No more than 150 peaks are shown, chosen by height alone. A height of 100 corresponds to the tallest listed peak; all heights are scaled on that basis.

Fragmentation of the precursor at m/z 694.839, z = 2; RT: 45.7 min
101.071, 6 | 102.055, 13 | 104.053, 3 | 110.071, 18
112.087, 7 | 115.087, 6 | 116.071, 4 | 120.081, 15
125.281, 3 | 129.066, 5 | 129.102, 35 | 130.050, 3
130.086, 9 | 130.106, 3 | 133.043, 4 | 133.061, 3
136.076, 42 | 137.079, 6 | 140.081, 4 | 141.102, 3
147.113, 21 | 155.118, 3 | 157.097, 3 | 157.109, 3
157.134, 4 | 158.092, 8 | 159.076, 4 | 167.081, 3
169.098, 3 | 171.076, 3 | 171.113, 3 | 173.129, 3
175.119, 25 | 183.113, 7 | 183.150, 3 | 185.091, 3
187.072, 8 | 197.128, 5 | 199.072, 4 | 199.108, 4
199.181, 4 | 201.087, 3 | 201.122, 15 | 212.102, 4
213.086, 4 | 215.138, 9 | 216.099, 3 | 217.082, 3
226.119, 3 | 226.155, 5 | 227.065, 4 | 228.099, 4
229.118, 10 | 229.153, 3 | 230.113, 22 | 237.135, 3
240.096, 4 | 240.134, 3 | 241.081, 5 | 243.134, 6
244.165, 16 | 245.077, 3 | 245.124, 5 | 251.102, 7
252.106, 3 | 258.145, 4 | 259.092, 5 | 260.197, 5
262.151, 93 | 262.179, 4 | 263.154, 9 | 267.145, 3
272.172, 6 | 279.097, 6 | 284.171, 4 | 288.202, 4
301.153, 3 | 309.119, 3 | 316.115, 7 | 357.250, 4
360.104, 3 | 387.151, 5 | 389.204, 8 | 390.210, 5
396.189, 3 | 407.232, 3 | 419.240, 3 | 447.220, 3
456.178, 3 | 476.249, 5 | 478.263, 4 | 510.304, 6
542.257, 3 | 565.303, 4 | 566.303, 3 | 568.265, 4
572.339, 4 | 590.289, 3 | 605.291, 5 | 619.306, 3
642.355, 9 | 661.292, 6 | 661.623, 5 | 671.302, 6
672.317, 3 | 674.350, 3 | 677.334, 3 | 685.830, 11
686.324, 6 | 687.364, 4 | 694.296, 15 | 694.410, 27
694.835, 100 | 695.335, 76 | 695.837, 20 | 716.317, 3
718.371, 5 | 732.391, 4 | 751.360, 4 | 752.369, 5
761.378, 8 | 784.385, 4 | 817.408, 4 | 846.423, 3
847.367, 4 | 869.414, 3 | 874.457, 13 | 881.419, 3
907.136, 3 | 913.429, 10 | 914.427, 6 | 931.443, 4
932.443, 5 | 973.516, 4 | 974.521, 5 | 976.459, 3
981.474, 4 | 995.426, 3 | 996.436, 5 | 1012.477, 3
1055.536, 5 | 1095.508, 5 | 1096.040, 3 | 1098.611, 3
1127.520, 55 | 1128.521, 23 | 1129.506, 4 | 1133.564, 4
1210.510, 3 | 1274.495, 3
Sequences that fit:
* (fo)-VREEEIEVDSR (confidence 65%)
Identified fragments: 102.06 immonium E; 112.09 immonium R-NH3; 157.11 y1-H2O; 158.09 y1-NH3; 175.12 y1; 245.12 y2-NH3; 262.15 y2; 263.15 y2 iso1; 267.15 b2-NH3; 284.17 b2; 396.19 b3-NH3; 476.25 y4; 542.26 b4; 605.29 y5; 671.30 b5; 685.83 prec-H2O 2+; 694.84 prec 2+; 695.34 prec 2+ iso1; 695.84 prec 2+ iso2; 718.37 y6; 784.39 b6; 913.43 b7; 914.43 b7 iso1; 976.46 y8; 1127.52 b9; 1128.52 b9 iso1

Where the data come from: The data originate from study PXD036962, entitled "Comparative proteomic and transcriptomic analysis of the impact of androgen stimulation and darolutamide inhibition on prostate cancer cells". The sample material stems from Homo sapiens. Experimental condition: strain: VCaP; material: prostate cancer cell line. Digestion enzyme: trypsin. MS instrument: Q Exactive Plus | fragmentation: HCD.